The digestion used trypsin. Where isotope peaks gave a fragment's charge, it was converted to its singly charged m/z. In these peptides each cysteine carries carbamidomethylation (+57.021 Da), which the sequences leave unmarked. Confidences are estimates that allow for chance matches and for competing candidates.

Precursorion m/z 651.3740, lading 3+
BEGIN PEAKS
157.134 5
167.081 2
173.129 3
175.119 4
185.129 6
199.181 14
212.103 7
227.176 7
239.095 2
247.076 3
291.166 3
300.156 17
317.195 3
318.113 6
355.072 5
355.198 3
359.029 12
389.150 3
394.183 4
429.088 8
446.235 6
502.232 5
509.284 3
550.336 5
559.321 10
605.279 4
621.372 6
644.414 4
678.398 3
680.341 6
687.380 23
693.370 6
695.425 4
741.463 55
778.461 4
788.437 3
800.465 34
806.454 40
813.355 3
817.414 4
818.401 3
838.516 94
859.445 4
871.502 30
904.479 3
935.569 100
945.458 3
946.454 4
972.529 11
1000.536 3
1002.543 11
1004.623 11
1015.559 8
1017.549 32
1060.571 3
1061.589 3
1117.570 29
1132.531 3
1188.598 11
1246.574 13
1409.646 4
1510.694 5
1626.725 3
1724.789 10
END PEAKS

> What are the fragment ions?
y1 +R 175.119
y6 644.414
y7 +P 741.463
y8 +P 838.516
y9 +P 935.569
b5 550.336
b6 +A 621.372
b7 +G 678.398
b8 +Q 806.454
b10 +PN 1017.549
b10++ 509.284
b8-H2O 788.437
a2 173.129
a8 778.461
int(PN) 212.103
int(HAGQ) 394.183

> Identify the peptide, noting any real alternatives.
ISLVHAGQPNPPPGIVSIR (confidence 98%)

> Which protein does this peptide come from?
Iroquois-class homeodomain protein IRX-5-like isoform X1 (LOC113505420, A0A7E5WTL4, Trichoplusia ni), residues 77 to 95.

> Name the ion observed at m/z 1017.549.
m/z 1017.549 is identified as b10, representing the first 10 residues (ISLVHAGQPN), charge 1+.